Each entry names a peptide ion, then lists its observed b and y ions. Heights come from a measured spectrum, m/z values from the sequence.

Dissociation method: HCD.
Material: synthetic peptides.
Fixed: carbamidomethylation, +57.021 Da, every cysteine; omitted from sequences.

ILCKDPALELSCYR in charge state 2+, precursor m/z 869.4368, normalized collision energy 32
175.119 : 3 <y1>
227.175 : 7 <b2>
338.182 : 1 <y2>
387.206 : 9 <b3>
498.213 : 2 <y3>
515.301 : 2 <b4>
554.776 : 4 <y9++>
585.245 : 5 <y4>
630.328 : 19 <b5>
676.337 : 7 <y11++>
698.329 : 9 <y5>
756.353 : 14 <y12++>
798.418 : 1 <b7>
812.895 : 4 <y13++>
827.372 : 10 <y6>
911.502 : 2 <b8>
940.456 : 7 <y7>
1011.493 : 6 <y8>
1108.546 : 100 <y9>
1223.573 : 32 <y10>
1351.667 : 10 <y11>
1511.698 : 8 <y12>

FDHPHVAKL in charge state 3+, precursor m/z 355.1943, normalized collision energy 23
132.102 : 12 <y1>
215.655 : 4 <y4++>
260.197 : 16 <y2>
263.103 : 18 <b2>
284.184 : 7 <y5++>
317.640 : 11 <b5++>
331.234 : 16 <y3>
332.711 : 51 <y6++>
367.174 : 4 <b6++>
400.162 : 20 <b3>
401.240 : 62 <y7++>
402.693 : 7 <b7++>
430.302 : 15 <y4>
458.754 : 100 <y8++>
466.741 : 14 <b8++>
567.361 : 8 <y5>
634.273 : 8 <b5>
664.414 : 34 <y6>
733.342 : 2 <b6>
804.379 : 4 <b7>

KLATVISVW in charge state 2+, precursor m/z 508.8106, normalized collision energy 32
205.097 : 100 <y1>
242.186 : 2 <b2>
304.166 : 14 <y2>
313.223 : 4 <b3>
391.198 : 1 <y3>
414.271 : 6 <b4>
513.340 : 27 <b5>
626.424 : 18 <b6>
713.456 : 30 <b7>
812.524 : 25 <b8>

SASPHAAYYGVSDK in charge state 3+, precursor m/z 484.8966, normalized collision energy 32
147.113 : 22 <y1>
159.076 : 46 <b2>
240.614 : 2 <b5++>
246.108 : 4 <b3>
262.140 : 21 <y2>
276.132 : 2 <b6++>
311.651 : 2 <b7++>
334.666 : 4 <y6++>
349.172 : 55 <y3>
393.182 : 10 <b8++>
416.198 : 2 <y7++>
448.240 : 13 <y4>
480.220 : 3 <b5>
505.262 : 72 <y5>
551.257 : 7 <b6>
555.764 : 100 <y10++>
604.291 : 32 <y11++>
622.294 : 16 <b7>
647.807 : 11 <y12++>
668.325 : 37 <y6>
683.325 : 6 <y13++>
785.358 : 15 <b8>
831.388 : 20 <y7>
902.425 : 34 <y8>
973.463 : 41 <y9>
1005.442 : 3 <b10>
1110.521 : 10 <y10>

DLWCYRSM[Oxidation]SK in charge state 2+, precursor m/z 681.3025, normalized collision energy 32
147.113 : 18 <y1>
229.118 : 25 <b2>
234.145 : 24 <y2>
381.180 : 2 <y3>
415.198 : 18 <b3>
468.212 : 8 <y4>
474.207 : 16 <y7++>
567.247 : 100 <y8++>
575.228 : 4 <b4>
623.789 : 29 <y9++>
624.313 : 27 <y5>
787.377 : 29 <y6>
894.393 : 8 <b6>
947.407 : 59 <y7>
981.425 : 4 <b7>
1128.460 : 6 <b8>
1133.487 : 29 <y8>
1215.492 : 4 <b9>

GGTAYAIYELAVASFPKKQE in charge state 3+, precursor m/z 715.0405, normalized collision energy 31
148.060 : 21 <y1>
216.098 : 100 <b3>
276.119 : 16 <y2>
287.135 : 63 <b4>
404.214 : 21 <y3>
450.198 : 18 <b5>
467.753 : 6 <y8++>
521.235 : 16 <b6>
532.309 : 8 <y4>
552.806 : 10 <y10++>
609.348 : 14 <y11++>
629.362 : 81 <y5>
634.320 : 8 <b7>
673.869 : 30 <y12++>
755.401 : 87 <y13++>
776.430 : 23 <y6>
811.943 : 72 <y14++>
847.462 : 91 <y15++>
863.462 : 48 <y7>
926.425 : 6 <b9>
928.993 : 62 <y16++>
934.499 : 71 <y8>
964.512 : 11 <y17++>
1033.568 : 36 <y9>
1104.605 : 40 <y10>
1217.689 : 19 <y11>
1346.731 : 9 <y12>
1509.795 : 11 <y13>

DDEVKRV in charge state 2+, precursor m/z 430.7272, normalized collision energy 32
118.086 : 4 <y1>
231.061 : 62 <b2>
251.179 : 10 <y4++>
274.187 : 27 <y2>
315.700 : 10 <y5++>
360.104 : 32 <b3>
372.188 : 14 <b6++>
373.214 : 41 <y6++>
402.282 : 100 <y3>
501.351 : 89 <y4>
630.393 : 60 <y5>
743.368 : 2 <b6>
745.420 : 10 <y6>

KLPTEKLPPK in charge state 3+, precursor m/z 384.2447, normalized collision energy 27
147.113 : 19 <y1>
171.113 : 9 <y3++>
227.655 : 5 <y4++>
242.186 : 9 <b2>
244.166 : 26 <y2>
291.702 : 5 <y5++>
339.239 : 2 <b3>
341.218 : 100 <y3>
349.216 : 1 <b6++>
405.758 : 16 <b7++>
406.747 : 5 <y7++>
440.287 : 7 <b4>
454.302 : 27 <y4>
455.274 : 90 <y8++>
502.811 : 8 <b9++>
511.816 : 24 <y9++>
569.329 : 26 <b5>
582.397 : 6 <y5>
697.424 : 10 <b6>
711.440 : 9 <y6>
810.508 : 3 <b7>
812.488 : 12 <y7>
909.540 : 3 <y8>

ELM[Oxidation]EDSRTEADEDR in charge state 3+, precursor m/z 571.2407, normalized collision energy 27
175.119 : 6 <y1>
243.134 : 7 <b2>
290.146 : 6 <y2>
390.169 : 3 <b3>
419.188 : 9 <y3>
496.226 : 7 <y8++>
539.742 : 55 <y9++>
597.255 : 53 <y10++>
605.253 : 17 <y5>
661.776 : 100 <y11++>
734.295 : 4 <y6>
735.294 : 65 <y12++>
769.302 : 2 <b13++>
791.836 : 3 <y13++>
835.343 : 2 <y7>

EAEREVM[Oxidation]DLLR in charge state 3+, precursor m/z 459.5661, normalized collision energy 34
175.119 : 47 <y1>
201.087 : 4 <b2>
201.147 : 1 <y3++>
288.203 : 54 <y2>
332.178 : 2 <y5++>
401.287 : 67 <y3>
516.314 : 100 <y4>
524.284 : 7 <y8++>
588.806 : 10 <y9++>
615.273 : 6 <b5>
624.324 : 7 <y10++>
663.349 : 26 <y5>
714.342 : 3 <b6>

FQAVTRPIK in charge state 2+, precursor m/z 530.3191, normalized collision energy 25
147.113 : 17 <y1>
276.134 : 61 <b2>
347.171 : 23 <b3>
357.250 : 5 <y3>
392.756 : 5 <y7++>
400.724 : 1 <b7++>
446.240 : 4 <b4>
456.785 : 17 <y8++>
513.351 : 4 <y4>
614.398 : 29 <y5>
703.389 : 6 <b6>
713.467 : 27 <y6>
784.504 : 100 <y7>
912.562 : 2 <y8>
913.525 : 10 <b8>

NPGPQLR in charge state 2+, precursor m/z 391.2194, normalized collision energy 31
175.119 : 24 <y1>
212.103 : 16 <b2>
257.161 : 24 <y4++>
269.124 : 2 <b3>
285.672 : 2 <y5++>
288.203 : 13 <y2>
334.198 : 47 <y6++>
416.262 : 11 <y3>
513.314 : 100 <y4>
570.336 : 87 <y5>
667.389 : 9 <y6>